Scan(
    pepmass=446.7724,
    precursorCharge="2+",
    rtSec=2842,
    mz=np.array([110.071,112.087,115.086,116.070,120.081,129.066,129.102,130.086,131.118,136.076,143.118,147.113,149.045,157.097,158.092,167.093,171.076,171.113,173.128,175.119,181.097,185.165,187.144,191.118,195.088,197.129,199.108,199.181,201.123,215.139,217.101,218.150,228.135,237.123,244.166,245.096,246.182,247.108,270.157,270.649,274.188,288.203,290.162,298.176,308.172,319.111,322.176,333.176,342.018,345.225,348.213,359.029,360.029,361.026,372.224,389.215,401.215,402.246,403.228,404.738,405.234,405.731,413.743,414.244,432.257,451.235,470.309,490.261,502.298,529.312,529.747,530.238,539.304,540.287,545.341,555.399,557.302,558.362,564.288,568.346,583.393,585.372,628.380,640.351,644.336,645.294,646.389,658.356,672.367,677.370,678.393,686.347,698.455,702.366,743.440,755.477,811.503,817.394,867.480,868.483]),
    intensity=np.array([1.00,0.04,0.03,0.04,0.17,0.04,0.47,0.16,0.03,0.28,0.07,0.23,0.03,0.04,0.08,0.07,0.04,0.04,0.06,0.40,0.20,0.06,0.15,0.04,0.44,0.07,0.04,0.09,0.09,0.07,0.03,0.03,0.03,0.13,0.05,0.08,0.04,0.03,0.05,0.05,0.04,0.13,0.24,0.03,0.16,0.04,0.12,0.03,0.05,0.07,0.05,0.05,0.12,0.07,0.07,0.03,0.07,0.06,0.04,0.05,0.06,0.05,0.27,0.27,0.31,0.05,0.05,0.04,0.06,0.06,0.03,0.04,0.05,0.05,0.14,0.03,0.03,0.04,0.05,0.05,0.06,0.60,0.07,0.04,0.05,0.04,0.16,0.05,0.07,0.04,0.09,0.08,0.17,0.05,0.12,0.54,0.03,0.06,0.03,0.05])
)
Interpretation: HGLPVTIR - 98%
Molecular formula: C40H69N13O10
Mass error: +1.4 ppm
Matched intensity: 38%
Backbone bonds with an ion: 5 of 7
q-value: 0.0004
Protein match: Pyruvate, phosphate dikinase (GQ588_03370, A0A857DGC1)
Organism: Dehalobacter restrictus
Peptide ends: one end was not made by the enzyme
Order not shown by the fragments: P4-T6
Peak identities:
  110.071 imm. H
  112.087 imm. R-17
  158.092 y1-17
  167.093 a2
  175.119 y1
  195.088 b2
  288.203 y2
  290.162 b3-18
  298.176 internal-PVT
  308.172 b3
  372.224 y3-17
  470.309 y4-18
  568.346 y5-17
  585.372 y5
  698.455 y6
  755.477 y7

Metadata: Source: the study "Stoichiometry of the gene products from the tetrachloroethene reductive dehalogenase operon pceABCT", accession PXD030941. The material is from Dehalobacter restrictus. Enzymatic digestion was performed using trypsin. MS2 spectra: HCD, acquired on Orbitrap Exploris 480.